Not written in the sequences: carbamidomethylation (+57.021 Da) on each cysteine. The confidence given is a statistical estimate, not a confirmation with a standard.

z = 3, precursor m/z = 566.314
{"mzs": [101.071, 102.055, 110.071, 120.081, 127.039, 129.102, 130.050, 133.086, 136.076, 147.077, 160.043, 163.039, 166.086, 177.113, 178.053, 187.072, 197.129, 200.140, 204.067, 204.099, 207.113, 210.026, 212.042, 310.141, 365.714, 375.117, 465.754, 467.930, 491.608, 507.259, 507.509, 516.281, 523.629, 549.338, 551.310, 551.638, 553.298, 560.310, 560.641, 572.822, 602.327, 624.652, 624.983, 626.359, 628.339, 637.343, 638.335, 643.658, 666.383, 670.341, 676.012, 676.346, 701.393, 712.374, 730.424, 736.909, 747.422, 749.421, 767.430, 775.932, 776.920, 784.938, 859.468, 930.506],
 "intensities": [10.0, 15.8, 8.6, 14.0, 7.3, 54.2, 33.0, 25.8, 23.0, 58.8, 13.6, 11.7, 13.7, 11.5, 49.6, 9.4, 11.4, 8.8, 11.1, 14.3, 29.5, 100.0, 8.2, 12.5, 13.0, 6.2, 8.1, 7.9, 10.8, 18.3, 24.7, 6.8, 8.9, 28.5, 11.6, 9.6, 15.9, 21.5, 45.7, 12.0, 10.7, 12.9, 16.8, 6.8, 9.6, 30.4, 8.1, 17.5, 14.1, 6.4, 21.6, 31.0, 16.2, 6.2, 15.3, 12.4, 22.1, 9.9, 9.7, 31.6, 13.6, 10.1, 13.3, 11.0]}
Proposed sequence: (pyro)-QLAKELTAEKRLEGQ
Posterior probability: 0.99
Chemical formula: C73H125N21O25 | Theoretical neutral mass: 1695.9155 Da | Intensity explained: 48% | Bond coverage: 12 of 14 | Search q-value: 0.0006 | Protein match: Chromogranin-A (CHGA, P10645) | Neutral mass: 1695.920 Da | Stretches of unproven order: Q1-L2, L12-E13
Matched peaks: 101.071 [immonium Q]; 102.055 [immonium E]; 130.050 [y1-NH3]; 147.077 [y1]; 187.072 [y2-NH3]; 197.129 [a2]; 200.140 [internal-AK]; 204.099 [y2]; 207.113 [b2-H2O]; 365.714 [y6(2+)]; 465.754 [y8(2+)]; 467.930 [y12(3+)]; 491.608 [y13(3+)]; 516.281 [y9(2+)]; 553.298 [b5]; 560.310 [prec-H2O(3+)]; 560.641 [prec-NH3(3+)]; 572.822 [y10(2+)]; 602.327 [y5]; 626.359 [b11(2+)]; 628.339 [y11-H2O(2+)]; 637.343 [y11(2+)]; 666.383 [b6]; 701.393 [y12(2+)]; 730.424 [y6]; 736.909 [y13(2+)]; 747.422 [b13(2+)]; 749.421 [b7-H2O]; 767.430 [b7]; 775.932 [b14(2+)]; 784.938 [y14-NH3(2+)]; 859.468 [y7]; 930.506 [y8]

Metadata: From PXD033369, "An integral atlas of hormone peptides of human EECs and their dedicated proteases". Sample organism: Homo sapiens. Conditions of this sample: genotype: CPE knockout. No protease was added before measurement. The instrument was Orbitrap Exploris 480.